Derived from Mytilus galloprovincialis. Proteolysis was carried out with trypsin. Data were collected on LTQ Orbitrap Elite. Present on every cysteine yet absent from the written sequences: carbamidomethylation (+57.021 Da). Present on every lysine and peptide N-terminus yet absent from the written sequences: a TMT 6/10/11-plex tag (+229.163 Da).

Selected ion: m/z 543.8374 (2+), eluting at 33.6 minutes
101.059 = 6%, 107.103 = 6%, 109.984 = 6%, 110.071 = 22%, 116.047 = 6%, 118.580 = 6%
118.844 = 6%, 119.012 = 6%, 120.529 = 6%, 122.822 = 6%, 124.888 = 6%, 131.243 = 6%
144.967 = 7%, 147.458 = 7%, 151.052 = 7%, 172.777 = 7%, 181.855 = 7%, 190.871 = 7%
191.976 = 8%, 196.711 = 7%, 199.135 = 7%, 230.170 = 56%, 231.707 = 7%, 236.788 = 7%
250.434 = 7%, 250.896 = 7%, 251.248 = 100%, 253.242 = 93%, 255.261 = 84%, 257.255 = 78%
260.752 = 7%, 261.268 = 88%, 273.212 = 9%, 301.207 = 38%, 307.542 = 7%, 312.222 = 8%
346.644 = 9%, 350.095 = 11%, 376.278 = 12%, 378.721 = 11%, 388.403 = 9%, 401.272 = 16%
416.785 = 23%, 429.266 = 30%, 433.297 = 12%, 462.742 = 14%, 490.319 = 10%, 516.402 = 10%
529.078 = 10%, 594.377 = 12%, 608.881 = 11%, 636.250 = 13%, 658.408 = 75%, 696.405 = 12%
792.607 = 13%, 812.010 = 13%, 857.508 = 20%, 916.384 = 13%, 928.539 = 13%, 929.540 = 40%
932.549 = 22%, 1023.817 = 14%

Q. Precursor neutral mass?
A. It is 1085.660 Da, since (m/z − 1.00728) × 2 gives that value.

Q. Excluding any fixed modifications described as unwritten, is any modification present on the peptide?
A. The answer is no.

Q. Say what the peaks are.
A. 230.17 cleaved tag | 273.21 a1 | 301.21 b1 | 376.28 y1 | 401.27 a2 | 429.27 b2 | 433.30 y2 | 490.32 y3 | 658.41 y5

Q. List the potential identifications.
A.
- AQPAGGK [0.95]

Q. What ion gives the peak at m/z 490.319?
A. For m/z 490.319, the assignment is y3: the last 3 residues (GGK), charge 1+.

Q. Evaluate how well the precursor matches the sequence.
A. m/z calculated: 543.8372. Resulting error: +0.3 ppm.